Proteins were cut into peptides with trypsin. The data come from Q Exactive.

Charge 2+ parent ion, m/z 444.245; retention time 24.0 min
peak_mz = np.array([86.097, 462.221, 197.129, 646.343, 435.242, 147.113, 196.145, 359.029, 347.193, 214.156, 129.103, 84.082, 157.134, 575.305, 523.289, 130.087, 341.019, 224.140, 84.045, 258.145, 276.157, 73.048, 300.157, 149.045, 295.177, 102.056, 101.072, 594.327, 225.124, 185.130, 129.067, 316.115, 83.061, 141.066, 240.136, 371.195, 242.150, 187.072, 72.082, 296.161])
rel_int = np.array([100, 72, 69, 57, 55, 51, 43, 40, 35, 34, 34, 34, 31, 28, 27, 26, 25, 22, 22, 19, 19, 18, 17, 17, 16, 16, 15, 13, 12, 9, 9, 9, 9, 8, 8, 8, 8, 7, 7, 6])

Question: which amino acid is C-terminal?
Lysine, symbol K.

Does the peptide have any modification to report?
Negative.

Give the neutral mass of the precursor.
It is 886.475 Da, since (m/z − 1.00728) × 2 gives that value.

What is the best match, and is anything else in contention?
QLAIDAEK, high

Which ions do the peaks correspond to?
y(1): 147.113
y(2): 276.157
y(3): 347.193
y(4): 462.221
y(5): 575.305
y(6): 646.343
b(2): 242.150
y(1)-H2O: 129.103
y(1)-NH3: 130.087
y(2)-H2O: 258.145
b(2)-H2O: 224.140
b(2)-NH3: 225.124
b(3)-H2O: 295.177
b(3)-NH3: 296.161
b(5)-H2O: 523.289
b(6)-H2O: 594.327
a(1): 101.072
a(2): 214.156
parent-H2O++: 435.242
LA-CO internal: 157.134
LA internal: 185.130
DA internal: 187.072
AID internal: 300.157
DAE internal: 316.115
AIDA internal: 371.195
E-H2O immonium: 84.045
K-NH3 immonium: 84.082
L/I immonium: 86.097
E immonium: 102.056

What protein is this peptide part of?
Translocation protein SEC62 (FUG_LOCUS356155, A0A4U9FCM9, Gibberella zeae), residues 37 to 44.

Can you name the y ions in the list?
y1, y2, y3, y4, y5 and y6.

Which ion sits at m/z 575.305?
mz=575.305; ion=y(5); description=the last 5 residues (IDAEK), charge 1+

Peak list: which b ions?
b2.